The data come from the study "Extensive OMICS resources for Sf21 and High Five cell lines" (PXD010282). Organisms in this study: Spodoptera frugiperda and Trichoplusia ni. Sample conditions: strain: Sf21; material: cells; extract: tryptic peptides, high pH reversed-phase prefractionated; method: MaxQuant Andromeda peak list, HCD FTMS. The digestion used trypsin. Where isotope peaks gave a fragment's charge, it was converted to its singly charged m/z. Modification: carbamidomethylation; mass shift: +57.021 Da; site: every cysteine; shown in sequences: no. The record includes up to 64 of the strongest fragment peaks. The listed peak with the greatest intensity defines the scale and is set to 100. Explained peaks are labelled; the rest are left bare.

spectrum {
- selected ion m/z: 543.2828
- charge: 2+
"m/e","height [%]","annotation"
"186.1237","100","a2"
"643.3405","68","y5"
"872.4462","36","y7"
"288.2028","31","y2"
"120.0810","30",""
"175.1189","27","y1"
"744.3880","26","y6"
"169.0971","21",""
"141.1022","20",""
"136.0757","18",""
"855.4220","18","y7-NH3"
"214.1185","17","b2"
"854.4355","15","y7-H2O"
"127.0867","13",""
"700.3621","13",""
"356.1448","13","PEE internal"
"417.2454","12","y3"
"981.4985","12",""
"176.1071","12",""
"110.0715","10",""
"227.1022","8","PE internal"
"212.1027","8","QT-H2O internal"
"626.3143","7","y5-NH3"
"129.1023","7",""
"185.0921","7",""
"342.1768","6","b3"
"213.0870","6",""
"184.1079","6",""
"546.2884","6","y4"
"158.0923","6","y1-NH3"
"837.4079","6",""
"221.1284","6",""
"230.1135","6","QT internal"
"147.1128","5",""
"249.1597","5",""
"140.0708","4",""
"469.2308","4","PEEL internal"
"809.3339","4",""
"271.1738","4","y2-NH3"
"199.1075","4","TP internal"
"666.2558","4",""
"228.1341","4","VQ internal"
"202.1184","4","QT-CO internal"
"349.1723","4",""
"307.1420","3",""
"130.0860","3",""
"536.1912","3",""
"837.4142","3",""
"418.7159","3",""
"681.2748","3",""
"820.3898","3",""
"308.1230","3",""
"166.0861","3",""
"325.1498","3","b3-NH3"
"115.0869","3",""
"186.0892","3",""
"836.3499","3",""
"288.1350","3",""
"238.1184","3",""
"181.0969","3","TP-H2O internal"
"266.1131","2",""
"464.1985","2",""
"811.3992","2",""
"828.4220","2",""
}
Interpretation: NVQTPEELR
Match confidence: very high, 99%
PTMs: none
Theoretical neutral mass: 1084.5513 Da
Mass error: -0.2 ppm
Share of listed intensity explained: 62%
Cleavages seen: 7 of 8
Precursor neutral mass: 1084.551 Da